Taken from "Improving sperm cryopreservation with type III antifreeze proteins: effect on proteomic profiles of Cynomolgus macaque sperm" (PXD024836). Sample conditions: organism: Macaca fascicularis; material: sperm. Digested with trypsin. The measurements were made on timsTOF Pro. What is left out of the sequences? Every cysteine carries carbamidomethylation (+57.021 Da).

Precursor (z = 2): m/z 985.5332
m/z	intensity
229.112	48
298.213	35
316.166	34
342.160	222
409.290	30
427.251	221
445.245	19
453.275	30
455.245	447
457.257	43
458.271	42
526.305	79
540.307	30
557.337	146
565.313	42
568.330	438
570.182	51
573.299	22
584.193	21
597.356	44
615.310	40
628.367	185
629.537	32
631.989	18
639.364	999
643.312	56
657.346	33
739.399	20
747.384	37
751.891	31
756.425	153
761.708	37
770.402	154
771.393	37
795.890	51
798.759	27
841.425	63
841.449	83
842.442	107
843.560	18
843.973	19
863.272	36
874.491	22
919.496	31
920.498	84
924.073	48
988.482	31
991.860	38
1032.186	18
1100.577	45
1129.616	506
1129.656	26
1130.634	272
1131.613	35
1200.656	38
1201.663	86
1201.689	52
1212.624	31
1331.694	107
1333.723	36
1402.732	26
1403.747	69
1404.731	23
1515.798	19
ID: [Acetyl]-ALDILAMAPLYQAPAITR
Probability: 0.99
Modifications: acetylation on the N-terminus | Calculated monoisotopic mass: 1969.0707 Da | Precursor mass error: -9.5 ppm | Cleavages seen: 10 of 17 | Measured neutral mass: 1969.052 Da | Order not fixed by the main ion series: A1-D3, P9-L10, P14-R18
Peaks accounted for: 557.337 = y5, 628.367 = y6 +A, 756.425 = y7 +Q, 919.496 = y8 +Y, 1129.616 = y10 +PL, 565.313 = y10++, 1200.656 = y11 +A, 1331.694 = y12 +M, 1402.732 = y13 +A, 1515.798 = y14 +L, 342.160 = b3 +[Acetyl]-ALD, 455.245 = b4 +I, 568.330 = b5 +L, 639.364 = b6 +A, 770.402 = b7 +M, 841.449 = b8 +A, 540.307 = y5-NH3, 739.399 = y7-NH3, 657.346 = y12-H2O++, 427.251 = a4, 316.166 = int(LAM), 573.299 = int(PLYQA)